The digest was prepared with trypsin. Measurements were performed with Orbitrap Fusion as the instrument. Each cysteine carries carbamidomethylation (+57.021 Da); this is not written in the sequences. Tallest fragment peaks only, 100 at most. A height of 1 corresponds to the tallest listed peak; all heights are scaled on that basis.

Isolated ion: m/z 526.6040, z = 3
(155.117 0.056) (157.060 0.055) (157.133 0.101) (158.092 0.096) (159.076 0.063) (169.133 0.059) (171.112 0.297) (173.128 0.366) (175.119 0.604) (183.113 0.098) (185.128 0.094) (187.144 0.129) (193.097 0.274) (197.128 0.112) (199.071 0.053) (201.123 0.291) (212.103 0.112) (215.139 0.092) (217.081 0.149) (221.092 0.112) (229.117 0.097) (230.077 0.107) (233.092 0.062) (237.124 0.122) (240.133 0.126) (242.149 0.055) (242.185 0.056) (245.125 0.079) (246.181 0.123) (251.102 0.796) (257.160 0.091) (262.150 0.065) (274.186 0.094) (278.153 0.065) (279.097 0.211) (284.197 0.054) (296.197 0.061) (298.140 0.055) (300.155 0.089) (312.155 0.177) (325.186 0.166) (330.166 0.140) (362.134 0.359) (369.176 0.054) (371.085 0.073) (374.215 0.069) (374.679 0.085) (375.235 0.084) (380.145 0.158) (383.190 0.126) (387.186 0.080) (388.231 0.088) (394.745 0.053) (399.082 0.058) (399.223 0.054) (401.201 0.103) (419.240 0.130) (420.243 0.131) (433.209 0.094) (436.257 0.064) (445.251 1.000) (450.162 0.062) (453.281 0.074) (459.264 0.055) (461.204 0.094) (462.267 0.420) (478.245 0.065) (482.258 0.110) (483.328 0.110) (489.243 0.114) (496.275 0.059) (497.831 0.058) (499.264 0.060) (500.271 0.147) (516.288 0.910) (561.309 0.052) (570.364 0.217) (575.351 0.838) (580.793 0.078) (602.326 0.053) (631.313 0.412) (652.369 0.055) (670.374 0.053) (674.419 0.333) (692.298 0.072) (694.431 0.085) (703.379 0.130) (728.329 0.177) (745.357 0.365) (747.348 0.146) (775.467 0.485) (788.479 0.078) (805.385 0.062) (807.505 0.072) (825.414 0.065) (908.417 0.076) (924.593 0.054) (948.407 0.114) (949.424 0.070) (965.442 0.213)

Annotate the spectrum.
y1-NH3 (158.092), b2 (171.112), y1 (175.119), y2-NH3 (257.160), y2 (274.186), b3 (284.197), internal ALD (300.155), internal LDT-H2O (312.155), internal LDT (330.166), internal DTIG (387.186), y3 (388.231), b4 (399.223), internal ALDT (401.201), y4 (445.251), internal GYND (450.162), b5-H2O (482.258), y5-NH3 (499.264), b5 (500.271), y5 (516.288), y6 (631.313), b7-H2O (652.369), b7 (670.374), y7-NH3 (728.329), y7 (745.357), y8 (908.417), y9-NH3 (948.407), y9 (965.442)

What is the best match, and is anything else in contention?
VALDTIGYNDAGNVR (near certain, 99%)

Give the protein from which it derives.
LysM domain protein (SPO2336, Q5LQZ6, Ruegeria pomeroyi), residues 397 to 411.

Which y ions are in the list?
y1, y2, y3, y4, y5, y6, y7, y8 and y9.

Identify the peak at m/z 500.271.
The annotation at m/z 500.271 is b5, which stands for the first 5 residues (VALDT), charge 1+.